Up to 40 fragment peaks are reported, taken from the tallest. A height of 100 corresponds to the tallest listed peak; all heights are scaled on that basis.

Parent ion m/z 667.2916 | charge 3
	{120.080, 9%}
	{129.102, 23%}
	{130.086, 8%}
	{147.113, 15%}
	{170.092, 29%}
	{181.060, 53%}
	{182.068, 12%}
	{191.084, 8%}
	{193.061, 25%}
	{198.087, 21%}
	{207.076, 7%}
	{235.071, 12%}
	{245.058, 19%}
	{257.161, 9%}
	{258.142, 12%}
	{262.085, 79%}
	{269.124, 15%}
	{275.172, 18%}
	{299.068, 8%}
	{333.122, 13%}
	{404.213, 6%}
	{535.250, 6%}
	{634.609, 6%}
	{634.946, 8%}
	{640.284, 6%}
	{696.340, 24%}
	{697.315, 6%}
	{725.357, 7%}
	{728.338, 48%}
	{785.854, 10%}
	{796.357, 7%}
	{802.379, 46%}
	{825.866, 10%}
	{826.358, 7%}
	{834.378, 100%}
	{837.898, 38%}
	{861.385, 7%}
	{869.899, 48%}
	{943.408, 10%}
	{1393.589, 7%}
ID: NM(ox)APDLRQDFNM(ox)MEQK
Conf.: 90%
Other possibilities: NM(ox)APDLRQDFNMM(ox)EQK (prob. 5%)
PTMs: oxidation on M2 and oxidation on M12; Theoretical neutral mass: 1998.8598 Da; Precursor error: -3.4 ppm; Bond coverage: 9 of 15; Order taken from the database: N1-M2, L6-D9, F10-M12
Explained peaks (best match): [(120.08, "immonium F"), (129.10, "y1-H2O"), (130.09, "y1-NH3"), (147.11, "y1"), (198.09, "b2-CH4SO"), (245.06, "b2-NH3"), (257.16, "y2-H2O"), (258.14, "y2-NH3"), (262.09, "b2"), (269.12, "b3-CH4SO"), (275.17, "y2"), (333.12, "b3"), (404.21, "y3"), (535.25, "y4"), (696.34, "y11-CH4SO²⁺"), (725.36, "int PDLRQD"), (728.34, "y11²⁺"), (785.85, "y12²⁺"), (802.38, "y13-CH4SO²⁺"), (825.87, "y13-NH3²⁺"), (834.38, "y13²⁺"), (837.90, "y14-CH4SO²⁺"), (861.39, "y14-NH3²⁺"), (869.90, "y14²⁺"), (943.41, "y7")]

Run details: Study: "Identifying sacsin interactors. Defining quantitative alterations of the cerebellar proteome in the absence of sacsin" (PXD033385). The study's record names Homo sapiens and Mus musculus. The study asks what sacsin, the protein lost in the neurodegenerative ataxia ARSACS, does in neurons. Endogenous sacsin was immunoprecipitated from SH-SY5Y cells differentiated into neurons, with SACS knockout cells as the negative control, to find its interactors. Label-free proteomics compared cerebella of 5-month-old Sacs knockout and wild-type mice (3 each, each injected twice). The peptides come from proteins digested with trypsin. Fragmentation | HCD.